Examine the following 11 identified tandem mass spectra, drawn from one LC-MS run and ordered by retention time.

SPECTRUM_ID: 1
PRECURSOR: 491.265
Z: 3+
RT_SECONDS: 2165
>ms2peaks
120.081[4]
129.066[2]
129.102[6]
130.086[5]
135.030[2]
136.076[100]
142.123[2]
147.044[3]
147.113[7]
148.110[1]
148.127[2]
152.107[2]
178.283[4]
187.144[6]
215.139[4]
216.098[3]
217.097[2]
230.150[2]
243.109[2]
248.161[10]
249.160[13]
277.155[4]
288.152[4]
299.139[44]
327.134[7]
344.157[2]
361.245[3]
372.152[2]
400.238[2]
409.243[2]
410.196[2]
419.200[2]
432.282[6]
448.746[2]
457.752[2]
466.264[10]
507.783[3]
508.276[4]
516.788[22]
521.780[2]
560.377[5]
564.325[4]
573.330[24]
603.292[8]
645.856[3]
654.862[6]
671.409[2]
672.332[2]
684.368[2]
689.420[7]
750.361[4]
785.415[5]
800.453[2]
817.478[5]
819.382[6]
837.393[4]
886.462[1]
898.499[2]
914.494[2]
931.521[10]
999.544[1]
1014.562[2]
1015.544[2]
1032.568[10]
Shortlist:
#1 YYLTNQEKALTK	0.99
Mods: none
Order taken from the database: none
Marked peaks: [(129.10, "y(1)-H2O+"), (130.09, "y(1)-NH3+"), (136.08, "imm(Y)"), (147.11, "y(1)+"), (187.14, "internal LT-CO"), (215.14, "internal LT"), (216.10, "internal TN"), (230.15, "y(2)-H2O+"), (243.11, "internal NQ"), (248.16, "y(2)+"), (249.16, "internal YL-CO"), (277.16, "internal YL"), (299.14, "a(2)+"), (327.13, "b(2)+"), (344.16, "internal TNQ"), (361.25, "y(3)+"), (372.15, "internal NQE"), (400.24, "y(7)-H2O++"), (409.24, "y(7)++"), (432.28, "y(4)+"), (457.75, "y(8)-NH3++"), (466.26, "y(8)++"), (507.78, "y(9)-H2O++"), (508.28, "y(9)-NH3++"), (516.79, "y(9)++"), (560.38, "y(5)+"), (564.33, "y(10)-H2O++"), (573.33, "y(10)++"), (645.86, "y(11)-H2O++"), (654.86, "y(11)++"), (671.41, "y(6)-H2O+"), (689.42, "y(6)+"), (800.45, "y(7)-NH3+"), (817.48, "y(7)+"), (914.49, "y(8)-NH3+"), (931.52, "y(8)+"), (1014.56, "y(9)-H2O+"), (1015.54, "y(9)-NH3+"), (1032.57, "y(9)+")]

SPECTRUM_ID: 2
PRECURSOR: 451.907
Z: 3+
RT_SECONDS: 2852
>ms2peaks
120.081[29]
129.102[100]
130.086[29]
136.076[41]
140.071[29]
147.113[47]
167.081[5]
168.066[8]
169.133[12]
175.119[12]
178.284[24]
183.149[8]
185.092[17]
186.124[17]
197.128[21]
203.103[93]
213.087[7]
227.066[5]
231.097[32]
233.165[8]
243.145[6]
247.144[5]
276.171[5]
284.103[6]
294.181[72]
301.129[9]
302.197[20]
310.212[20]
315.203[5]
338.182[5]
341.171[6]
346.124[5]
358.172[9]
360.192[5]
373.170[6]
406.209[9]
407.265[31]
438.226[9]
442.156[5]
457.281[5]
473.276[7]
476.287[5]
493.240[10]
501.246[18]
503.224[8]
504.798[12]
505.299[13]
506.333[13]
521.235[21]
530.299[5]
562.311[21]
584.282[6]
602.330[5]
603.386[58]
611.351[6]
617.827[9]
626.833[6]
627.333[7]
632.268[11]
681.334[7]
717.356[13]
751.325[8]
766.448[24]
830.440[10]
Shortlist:
#1 TEDGGKYPVIFK	0.99
Mods: none
Order taken from the database: G5-K6
Marked peaks: [(120.08, "imm(F)"), (129.10, "y(1)-H2O+"), (130.09, "y(1)-NH3+"), (136.08, "imm(Y)"), (147.11, "y(1)+"), (169.13, "internal PV-CO"), (186.12, "internal GK"), (197.13, "internal PV"), (203.10, "a(2)+"), (213.09, "b(2)-H2O+"), (231.10, "b(2)+"), (243.15, "internal GGK"), (276.17, "y(2)-H2O+"), (294.18, "y(2)+"), (302.20, "y(5)++"), (310.21, "internal PVI"), (346.12, "b(3)+"), (358.17, "internal DGGK"), (360.19, "internal YPV"), (406.21, "internal GGKY"), (407.27, "y(3)+"), (442.16, "b(5)-H2O+"), (457.28, "internal PVIF"), (473.28, "internal YPVI"), (476.29, "y(8)++"), (504.80, "y(9)++"), (505.30, "y(9)++ isotope"), (506.33, "y(4)+"), (562.31, "y(10)++"), (603.39, "y(5)+"), (617.83, "y(11)-H2O++"), (626.83, "y(11)++"), (627.33, "y(11)++ isotope"), (751.33, "b(7)+"), (766.45, "y(6)+")]

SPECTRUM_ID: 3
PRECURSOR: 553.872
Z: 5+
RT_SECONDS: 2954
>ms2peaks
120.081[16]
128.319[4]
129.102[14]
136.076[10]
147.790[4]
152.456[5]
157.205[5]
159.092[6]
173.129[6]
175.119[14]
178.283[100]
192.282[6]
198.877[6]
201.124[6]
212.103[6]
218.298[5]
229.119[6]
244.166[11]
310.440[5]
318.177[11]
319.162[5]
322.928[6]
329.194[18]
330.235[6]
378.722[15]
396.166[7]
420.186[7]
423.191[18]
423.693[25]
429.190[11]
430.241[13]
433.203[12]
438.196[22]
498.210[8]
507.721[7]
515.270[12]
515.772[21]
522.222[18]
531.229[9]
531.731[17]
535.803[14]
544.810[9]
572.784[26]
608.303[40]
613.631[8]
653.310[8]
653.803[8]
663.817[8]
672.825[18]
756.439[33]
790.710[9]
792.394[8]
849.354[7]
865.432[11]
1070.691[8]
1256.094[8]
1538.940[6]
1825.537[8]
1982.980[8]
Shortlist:
#1 QGM[Oxidation]HDLKVWPNVEADGSEPTKTPGR	0.85
#2 something unlisted	0.15
Mods: oxidation on M3
Order taken from the database: Q1-V12, G16-E18, P19-K21, P23-G24
Marked peaks: [(159.09, "imm(W)"), (175.12, "y(1)+"), (329.19, "y(3)+"), (378.72, "y(7)++"), (430.24, "y(4)+"), (515.27, "y(10)++"), (572.78, "y(11)++"), (608.30, "y(12)++"), (653.31, "b(11)-NH3++"), (663.82, "y(13)-H2O++"), (672.83, "y(13)++"), (756.44, "y(7)+")]

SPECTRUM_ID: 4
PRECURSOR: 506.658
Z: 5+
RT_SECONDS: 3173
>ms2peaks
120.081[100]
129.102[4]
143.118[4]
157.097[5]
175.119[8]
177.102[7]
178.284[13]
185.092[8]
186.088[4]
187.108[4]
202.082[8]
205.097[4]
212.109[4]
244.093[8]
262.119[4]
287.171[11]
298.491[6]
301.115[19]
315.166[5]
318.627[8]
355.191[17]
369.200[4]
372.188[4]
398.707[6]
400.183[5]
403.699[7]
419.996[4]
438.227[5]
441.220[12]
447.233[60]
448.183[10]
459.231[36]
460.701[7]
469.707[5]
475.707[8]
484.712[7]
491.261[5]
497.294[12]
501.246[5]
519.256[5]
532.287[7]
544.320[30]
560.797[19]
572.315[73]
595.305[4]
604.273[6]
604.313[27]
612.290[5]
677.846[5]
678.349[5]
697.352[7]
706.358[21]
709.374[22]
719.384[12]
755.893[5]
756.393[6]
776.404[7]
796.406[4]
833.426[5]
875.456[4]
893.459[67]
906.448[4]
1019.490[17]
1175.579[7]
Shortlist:
#1 RQSSIFGGADVGFSGGIPSPDKGHR	0.99
Mods: none
Order taken from the database: R1-S4, A9-D10, G16-I17, P20-D21, G23-H24
Marked peaks: [(120.08, "imm(F)"), (129.10, "internal VG-CO"), (157.10, "internal VG"), (175.12, "y(1)+"), (177.10, "internal FG-CO"), (185.09, "internal PS"), (186.09, "internal GGA"), (202.08, "internal SGG"), (205.10, "internal FG"), (244.09, "internal GAD"), (262.12, "internal FGG"), (298.49, "y(8)+++"), (301.12, "internal GGAD"), (315.17, "internal SGGI"), (355.19, "y(6)++"), (369.20, "y(3)+"), (398.71, "y(7)++"), (438.23, "y(8)-H2O++"), (441.22, "b(4)-H2O+"), (447.23, "y(8)++"), (459.23, "b(4)+"), (497.29, "y(4)+"), (501.25, "b(10)-H2O++"), (532.29, "y(10)++"), (544.32, "a(5)+"), (560.80, "y(11)++"), (572.32, "b(5)+"), (604.31, "y(12)++"), (677.85, "y(13)++"), (678.35, "y(13)++ isotope"), (697.35, "y(14)-H2O++"), (706.36, "y(14)++"), (709.37, "y(6)+"), (719.38, "b(6)+"), (755.89, "y(15)++"), (756.39, "y(15)++ isotope"), (776.40, "b(7)+"), (796.41, "y(7)+"), (833.43, "b(8)+"), (875.46, "y(8)-H2O+"), (893.46, "y(8)+"), (1019.49, "b(10)+"), (1175.58, "b(12)+")]

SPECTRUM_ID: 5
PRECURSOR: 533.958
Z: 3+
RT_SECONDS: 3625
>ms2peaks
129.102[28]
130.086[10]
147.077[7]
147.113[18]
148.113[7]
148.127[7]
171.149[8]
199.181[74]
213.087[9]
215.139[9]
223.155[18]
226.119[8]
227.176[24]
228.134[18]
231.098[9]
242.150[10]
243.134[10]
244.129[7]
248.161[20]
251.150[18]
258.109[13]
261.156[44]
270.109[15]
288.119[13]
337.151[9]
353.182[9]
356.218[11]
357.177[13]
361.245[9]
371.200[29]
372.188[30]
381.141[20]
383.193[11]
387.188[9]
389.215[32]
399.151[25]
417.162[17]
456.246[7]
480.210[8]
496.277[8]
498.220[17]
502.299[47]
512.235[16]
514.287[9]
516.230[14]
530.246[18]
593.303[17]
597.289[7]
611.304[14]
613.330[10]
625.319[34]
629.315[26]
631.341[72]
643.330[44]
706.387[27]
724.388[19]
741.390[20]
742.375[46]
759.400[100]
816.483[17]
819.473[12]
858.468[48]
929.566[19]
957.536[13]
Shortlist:
#1 IIEGTEVVQEIQNK	0.99
Mods: none
Order taken from the database: G4-T5
Marked peaks: [(129.10, "y(1)-H2O+"), (130.09, "y(1)-NH3+"), (147.11, "y(1)+"), (199.18, "a(2)+"), (213.09, "internal TE-H2O"), (215.14, "internal IE-CO"), (227.18, "b(2)+"), (228.13, "internal VQ"), (231.10, "internal TE"), (242.15, "internal IQ"), (243.13, "internal IE"), (244.13, "y(2)-NH3+"), (258.11, "internal QE"), (261.16, "y(2)+"), (270.11, "internal EGT-H2O"), (288.12, "internal EGT"), (356.22, "b(3)+"), (357.18, "internal VQE"), (371.20, "y(6)-H2O++"), (372.19, "y(3)-NH3+"), (387.19, "internal GTEV"), (389.22, "y(3)+"), (417.16, "internal EGTE"), (456.25, "internal EVVQ"), (496.28, "b(5)-H2O+"), (502.30, "y(4)+"), (514.29, "b(5)+"), (613.33, "y(5)-H2O+"), (625.32, "b(6)-H2O+"), (631.34, "y(5)+"), (643.33, "b(6)+"), (724.39, "b(7)-H2O+"), (741.39, "y(6)-H2O+"), (742.38, "y(6)-NH3+"), (759.40, "y(6)+"), (858.47, "y(7)+"), (957.54, "y(8)+")]

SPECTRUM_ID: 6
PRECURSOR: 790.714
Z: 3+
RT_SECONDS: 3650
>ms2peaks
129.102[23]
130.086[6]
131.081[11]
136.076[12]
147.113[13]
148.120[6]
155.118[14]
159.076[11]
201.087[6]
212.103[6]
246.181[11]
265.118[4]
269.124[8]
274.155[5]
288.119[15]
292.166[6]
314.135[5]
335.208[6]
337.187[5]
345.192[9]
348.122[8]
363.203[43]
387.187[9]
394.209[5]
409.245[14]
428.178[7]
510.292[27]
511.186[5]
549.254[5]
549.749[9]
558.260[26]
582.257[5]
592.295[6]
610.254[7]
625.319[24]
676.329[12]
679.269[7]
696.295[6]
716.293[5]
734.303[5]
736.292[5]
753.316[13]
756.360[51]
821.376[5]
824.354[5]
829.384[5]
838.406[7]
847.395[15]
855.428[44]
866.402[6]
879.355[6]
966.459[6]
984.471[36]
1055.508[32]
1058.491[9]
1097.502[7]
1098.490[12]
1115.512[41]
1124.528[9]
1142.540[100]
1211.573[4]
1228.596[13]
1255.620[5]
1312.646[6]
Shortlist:
#1 KYAPSENGPNGISAEVMDTYVK	0.99
Mods: none
Order taken from the database: K1-Y2, P4-E6, N7-G8, P9-N10
Marked peaks: [(129.10, "y(1)-H2O+"), (130.09, "y(1)-NH3+"), (131.08, "internal SA-CO"), (136.08, "imm(Y)"), (147.11, "y(1)+"), (159.08, "internal SA"), (201.09, "internal AE"), (212.10, "internal PN"), (246.18, "y(2)+"), (265.12, "internal TY"), (269.12, "internal NGP"), (274.16, "b(2)-H2O+"), (288.12, "internal SAE"), (292.17, "b(2)+"), (314.14, "internal PSE"), (335.21, "a(3)+"), (345.19, "b(3)-H2O+"), (348.12, "internal MDT"), (363.20, "b(3)+"), (387.19, "internal SAEV"), (409.25, "y(3)+"), (428.18, "internal PSEN"), (510.29, "y(4)+"), (511.19, "internal MDTY"), (549.25, "b(11)-H2O++"), (549.75, "b(11)-NH3++"), (558.26, "b(11)++"), (625.32, "y(5)+"), (676.33, "b(6)+"), (756.36, "y(6)+"), (829.38, "b(8)-H2O+"), (838.41, "y(7)-NH3+"), (847.40, "b(8)+"), (855.43, "y(7)+"), (966.46, "y(8)-H2O+"), (984.47, "y(8)+"), (1055.51, "y(9)+"), (1058.49, "b(10)+"), (1097.50, "b(11)-H2O+"), (1098.49, "b(11)-NH3+"), (1115.51, "b(11)+"), (1124.53, "y(10)-H2O+"), (1142.54, "y(10)+"), (1211.57, "b(12)-NH3+"), (1228.60, "b(12)+"), (1255.62, "y(11)+"), (1312.65, "y(12)+")]

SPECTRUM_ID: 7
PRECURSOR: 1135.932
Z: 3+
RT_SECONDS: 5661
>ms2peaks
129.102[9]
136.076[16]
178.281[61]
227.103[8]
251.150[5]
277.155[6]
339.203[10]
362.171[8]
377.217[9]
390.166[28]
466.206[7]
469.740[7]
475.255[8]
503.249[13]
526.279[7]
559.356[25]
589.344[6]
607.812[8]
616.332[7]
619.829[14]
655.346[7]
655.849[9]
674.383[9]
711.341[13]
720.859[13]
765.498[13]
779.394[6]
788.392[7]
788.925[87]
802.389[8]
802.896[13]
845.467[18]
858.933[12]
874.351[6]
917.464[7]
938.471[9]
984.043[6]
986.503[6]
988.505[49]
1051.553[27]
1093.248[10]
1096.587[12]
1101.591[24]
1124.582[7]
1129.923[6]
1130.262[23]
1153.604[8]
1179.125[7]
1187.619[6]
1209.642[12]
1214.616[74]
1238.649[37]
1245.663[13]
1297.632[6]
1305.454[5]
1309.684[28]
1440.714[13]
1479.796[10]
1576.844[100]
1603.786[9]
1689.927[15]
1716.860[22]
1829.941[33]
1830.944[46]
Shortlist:
#1 EVPRNDINIYPEYILPGIAHLAQDDATIVR	0.98
Mods: none
Order taken from the database: E1-D6, I7-N8, P11-E12, G17-I18, Q23-D24, A26-R30
Marked peaks: [(136.08, "imm(Y)"), (227.10, "internal PE"), (251.15, "internal HL"), (277.16, "internal IY"), (339.20, "internal PGIA"), (390.17, "internal YPE"), (469.74, "b(8)++"), (503.25, "internal IYPE"), (526.28, "b(9)++"), (559.36, "y(5)+"), (589.34, "internal PGIAHL"), (607.81, "b(10)++"), (616.33, "internal PEYIL"), (619.83, "y(11)++"), (655.35, "y(12)++"), (655.85, "y(12)++ isotope"), (674.38, "y(6)+"), (711.34, "b(6)+"), (720.86, "b(12)++"), (788.93, "y(15)++"), (802.39, "b(13)++"), (802.90, "b(13)++ isotope"), (845.47, "y(16)++"), (858.93, "b(14)++"), (917.46, "y(8)+"), (938.47, "b(8)+"), (988.51, "y(9)+"), (1051.55, "b(9)+"), (1096.59, "y(20)++"), (1101.59, "y(10)+"), (1129.92, "precursor-H2O+++"), (1130.26, "precursor-NH3+++"), (1209.64, "b(21)++"), (1214.62, "b(10)+"), (1238.65, "y(11)+"), (1309.68, "y(12)+"), (1440.71, "b(12)+"), (1479.80, "y(14)+"), (1576.84, "y(15)+"), (1603.79, "b(13)+"), (1689.93, "y(16)+"), (1716.86, "b(14)+"), (1829.94, "b(15)+"), (1830.94, "b(15)+ isotope")]

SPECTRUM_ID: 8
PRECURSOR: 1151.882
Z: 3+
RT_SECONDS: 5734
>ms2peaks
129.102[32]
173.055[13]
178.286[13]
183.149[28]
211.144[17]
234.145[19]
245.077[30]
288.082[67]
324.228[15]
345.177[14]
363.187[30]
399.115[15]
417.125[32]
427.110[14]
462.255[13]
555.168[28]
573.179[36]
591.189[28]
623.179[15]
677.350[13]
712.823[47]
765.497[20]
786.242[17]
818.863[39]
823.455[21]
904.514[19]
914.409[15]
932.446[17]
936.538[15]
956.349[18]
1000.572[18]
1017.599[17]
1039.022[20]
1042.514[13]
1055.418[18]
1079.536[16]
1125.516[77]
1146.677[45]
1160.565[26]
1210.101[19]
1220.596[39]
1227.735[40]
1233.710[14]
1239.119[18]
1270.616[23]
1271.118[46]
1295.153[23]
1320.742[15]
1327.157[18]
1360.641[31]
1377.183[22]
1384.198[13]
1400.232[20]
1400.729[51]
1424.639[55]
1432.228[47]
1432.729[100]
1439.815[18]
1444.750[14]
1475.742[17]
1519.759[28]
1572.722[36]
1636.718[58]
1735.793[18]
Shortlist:
#1 DGDESSPILTSFELVKVPDPQM[Oxidation]SM[Oxidation]ENLVESK	0.90
Mods: oxidation on M22 and oxidation on M24
Order taken from the database: D1-G2, P7-I8, T10-V15, P18-D19, P20-L27, S30-K31
Marked peaks: [(129.10, "y(1)-H2O+"), (173.06, "b(2)+"), (234.15, "y(2)+"), (288.08, "b(3)+"), (324.23, "internal PIL"), (345.18, "y(3)-H2O+"), (363.19, "y(3)+"), (399.12, "b(4)-H2O+"), (417.13, "b(4)+"), (462.26, "y(4)+"), (573.18, "b(6)-H2O+"), (591.19, "b(6)+"), (712.82, "y(12)++"), (818.86, "y(14)++"), (914.41, "b(9)+"), (932.45, "y(16)++"), (1270.62, "y(22)++"), (1271.12, "y(22)++ isotope"), (1295.15, "y(23)-CH4SO++"), (1327.16, "y(23)++"), (1360.64, "y(12)-CH4SO+"), (1400.23, "y(25)-CH4SO++"), (1400.73, "y(25)-CH4SO++ isotope"), (1424.64, "y(12)+"), (1432.23, "y(25)++"), (1432.73, "y(25)++ isotope"), (1475.74, "y(26)++"), (1572.72, "y(14)-CH4SO+"), (1636.72, "y(14)+"), (1735.79, "y(15)+")]

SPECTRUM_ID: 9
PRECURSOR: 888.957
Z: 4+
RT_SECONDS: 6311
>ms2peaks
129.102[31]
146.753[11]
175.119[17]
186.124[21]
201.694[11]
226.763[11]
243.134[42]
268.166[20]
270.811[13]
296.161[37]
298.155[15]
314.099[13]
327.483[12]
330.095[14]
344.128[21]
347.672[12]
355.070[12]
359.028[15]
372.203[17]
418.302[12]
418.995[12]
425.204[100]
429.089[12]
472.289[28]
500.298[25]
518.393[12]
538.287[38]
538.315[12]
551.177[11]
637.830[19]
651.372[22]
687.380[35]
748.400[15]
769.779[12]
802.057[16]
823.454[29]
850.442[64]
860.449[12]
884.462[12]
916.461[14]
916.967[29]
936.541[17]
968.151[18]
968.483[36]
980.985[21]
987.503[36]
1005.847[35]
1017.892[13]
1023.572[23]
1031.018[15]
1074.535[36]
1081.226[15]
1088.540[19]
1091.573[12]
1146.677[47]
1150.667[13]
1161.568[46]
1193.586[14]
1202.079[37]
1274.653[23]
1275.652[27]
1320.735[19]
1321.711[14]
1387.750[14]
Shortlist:
#1 [Gln->pyro-Glu]-QALELLGKWKPMDVEDSLELLSSHYTNPTVR	0.99
Mods: cyclisation to pyroglutamate on the N-terminus
Order taken from the database: Q1-L3, G7-K10, P11-V14, D16-L20, T26-N27, P28-V30
Marked peaks: [(175.12, "y(1)+"), (186.12, "internal GK"), (243.13, "internal LE"), (268.17, "a(3)+"), (296.16, "b(3)+"), (344.13, "internal PMD"), (372.20, "internal GKW"), (425.20, "b(4)+"), (472.29, "y(4)+"), (500.30, "internal GKWK"), (538.29, "b(5)+"), (637.83, "y(11)++"), (651.37, "b(6)+"), (687.38, "y(6)+"), (850.44, "y(7)+"), (884.46, "precursor-H2O++++"), (916.46, "y(16)++"), (916.97, "y(16)++ isotope"), (968.15, "y(25)+++"), (968.48, "y(25)+++ isotope"), (980.99, "y(17)++"), (987.50, "y(8)+"), (1005.85, "y(26)+++"), (1074.54, "y(9)+"), (1150.67, "b(10)+"), (1161.57, "y(10)+"), (1202.08, "y(21)++"), (1274.65, "y(11)+"), (1275.65, "y(11)+ isotope")]

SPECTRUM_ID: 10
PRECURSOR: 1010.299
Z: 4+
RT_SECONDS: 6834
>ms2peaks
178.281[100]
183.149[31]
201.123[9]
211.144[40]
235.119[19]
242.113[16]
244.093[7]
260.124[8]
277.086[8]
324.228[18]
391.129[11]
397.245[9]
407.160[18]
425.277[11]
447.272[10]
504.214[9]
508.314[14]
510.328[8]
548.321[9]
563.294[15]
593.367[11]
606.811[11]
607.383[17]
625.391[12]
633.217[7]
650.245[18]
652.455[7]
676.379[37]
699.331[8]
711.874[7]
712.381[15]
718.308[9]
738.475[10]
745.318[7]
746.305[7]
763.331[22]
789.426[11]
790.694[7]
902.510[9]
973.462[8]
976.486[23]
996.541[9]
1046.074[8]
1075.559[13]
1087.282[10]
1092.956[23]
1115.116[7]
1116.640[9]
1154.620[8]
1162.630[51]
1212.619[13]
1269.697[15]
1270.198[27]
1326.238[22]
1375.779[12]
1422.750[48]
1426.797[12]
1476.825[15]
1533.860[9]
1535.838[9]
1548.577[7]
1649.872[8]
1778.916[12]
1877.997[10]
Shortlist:
#1 TSAM[Oxidation]ENIPIITTVITLPHVIVENIPLHVNADLPSFGR	0.99
Mods: oxidation on M4
Order taken from the database: T1-A3, E5-N6, P8-I9, T15-L16, P17-I20, P25-L26, N29-D31, P33-R37
Marked peaks: [(183.15, "internal IP-CO"), (201.12, "internal TV"), (211.14, "internal IP"), (235.12, "internal PH"), (242.11, "b(3)-H2O+"), (244.09, "internal EN"), (260.12, "b(3)+"), (277.09, "internal M[Oxidation]E"), (324.23, "internal IPI"), (391.13, "internal M[Oxidation]EN"), (407.16, "b(4)+"), (425.28, "internal PIIT"), (447.27, "internal LPHV"), (504.21, "internal M[Oxidation]ENI"), (563.29, "y(5)+"), (606.81, "y(11)++"), (625.39, "internal PIITTV"), (633.22, "b(6)-NH3+"), (650.25, "b(6)+"), (676.38, "y(6)+"), (699.33, "b(7)-CH4SO+"), (711.87, "y(13)++"), (745.32, "b(7)-H2O+"), (746.31, "b(7)-NH3+"), (763.33, "b(7)+"), (973.46, "b(9)+"), (976.49, "y(9)+"), (1075.56, "y(10)+"), (1162.63, "y(21)++"), (1212.62, "y(11)+"), (1269.70, "y(23)++"), (1270.20, "y(23)++ isotope"), (1326.24, "y(24)++"), (1375.78, "y(25)++"), (1422.75, "y(13)+"), (1476.83, "y(27)++"), (1535.84, "y(14)+"), (1649.87, "y(15)+"), (1778.92, "y(16)+"), (1878.00, "y(17)+")]

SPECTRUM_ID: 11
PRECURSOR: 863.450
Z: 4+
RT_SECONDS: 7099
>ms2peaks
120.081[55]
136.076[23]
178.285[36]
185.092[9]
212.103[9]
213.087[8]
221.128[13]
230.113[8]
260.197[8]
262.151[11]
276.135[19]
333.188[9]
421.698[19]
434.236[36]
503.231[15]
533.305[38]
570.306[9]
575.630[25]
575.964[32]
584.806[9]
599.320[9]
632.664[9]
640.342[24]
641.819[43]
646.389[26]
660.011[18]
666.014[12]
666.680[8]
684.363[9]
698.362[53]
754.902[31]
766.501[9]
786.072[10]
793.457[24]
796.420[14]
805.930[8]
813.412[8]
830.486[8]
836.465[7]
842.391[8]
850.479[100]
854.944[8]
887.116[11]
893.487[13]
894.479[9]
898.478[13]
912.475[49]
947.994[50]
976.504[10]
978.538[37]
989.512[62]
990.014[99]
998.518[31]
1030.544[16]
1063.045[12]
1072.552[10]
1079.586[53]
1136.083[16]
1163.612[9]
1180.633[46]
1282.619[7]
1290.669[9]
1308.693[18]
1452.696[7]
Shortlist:
#1 RGPESLPVGHHDIITDVATFQTTQGFIVTASR	0.99
Mods: none
Order taken from the database: R1-L6, P7-V8, H11-D12, T15-D16, S31-R32
Marked peaks: [(120.08, "imm(F)"), (212.10, "b(4)-NH3++"), (230.11, "internal QT"), (262.15, "y(2)+"), (276.14, "internal FQ"), (333.19, "y(3)+"), (434.24, "y(4)+"), (533.31, "y(5)+"), (575.63, "b(16)+++"), (575.96, "b(16)+++ isotope"), (640.34, "b(6)+"), (641.82, "b(12)++"), (646.39, "y(6)+"), (666.01, "b(19)+++"), (698.36, "b(13)++"), (754.90, "b(14)++"), (793.46, "y(7)+"), (796.42, "b(15)-H2O++"), (836.47, "b(8)+"), (850.48, "y(8)+"), (893.49, "b(9)+"), (912.48, "b(17)++"), (947.99, "b(18)++"), (978.54, "y(9)+"), (989.51, "b(19)-H2O++"), (990.01, "b(19)-H2O++ isotope"), (998.52, "b(19)++"), (1030.54, "b(10)+"), (1063.05, "b(20)-H2O++"), (1079.59, "y(10)+"), (1136.08, "b(21)++"), (1163.61, "y(11)-NH3+"), (1180.63, "y(11)+"), (1282.62, "b(12)+"), (1308.69, "y(12)+")]

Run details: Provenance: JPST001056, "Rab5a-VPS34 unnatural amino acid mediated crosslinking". Sample from Homo sapiens. Sample conditions: material: SDS-PAGE gel band of crosslinked product (~126 kDa); treatment: crosslinking with Rab5a(Q79L)-GTP carrying BrCO6K at position 84; crosslinking partner: VPS34 complex II. Digestion protease: trypsin. Spectrometer: Orbitrap Fusion Lumos.